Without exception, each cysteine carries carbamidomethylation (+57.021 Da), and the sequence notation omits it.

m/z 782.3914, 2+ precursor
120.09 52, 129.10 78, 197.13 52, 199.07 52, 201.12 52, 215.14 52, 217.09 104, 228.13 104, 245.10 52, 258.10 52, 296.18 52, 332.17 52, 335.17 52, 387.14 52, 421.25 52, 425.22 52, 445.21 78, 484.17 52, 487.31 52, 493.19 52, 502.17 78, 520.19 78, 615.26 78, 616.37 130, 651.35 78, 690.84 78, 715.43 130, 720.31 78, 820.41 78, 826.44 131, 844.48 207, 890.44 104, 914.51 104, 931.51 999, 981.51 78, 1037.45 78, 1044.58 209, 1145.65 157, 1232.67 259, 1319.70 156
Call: DESSTISEVENLLK
How sure: 99%
Modifications: none
Bonds covered: 8 of 13
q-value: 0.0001
Protein: Methyltransferase (CEY00_Acc10419, A0A2R6R5T7)
Species: Actinidia chinensis
Precursor neutral mass: 1562.768 Da
Residues whose order the peaks leave open: D1-E2, E10-K14
Ion assignments: y8 931.51 | y11 1232.67 | y9 1044.58 | y7 844.48 | y10 1145.65 | y12 1319.70 | y5 616.37 | y6 715.43 | a2 217.09 | int. NL 228.13 | b6-H2O 615.26 | y1-H2O 129.10 | b5-H2O 502.17 | b5 520.19 | y12-H2O^2 651.35 | b7 720.31 | int. TI 215.14

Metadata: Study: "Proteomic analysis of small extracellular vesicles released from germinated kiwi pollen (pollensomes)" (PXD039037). The sample was sourced from Actinidia chinensis. Experimental condition: material: extracellular vesicles from pollen; treatment: germinated pollen; medium: germination medium (10% sucrose, boric acid, calcium nitrate). Enzyme: trypsin. The mass spectrometer was TripleTOF 6600.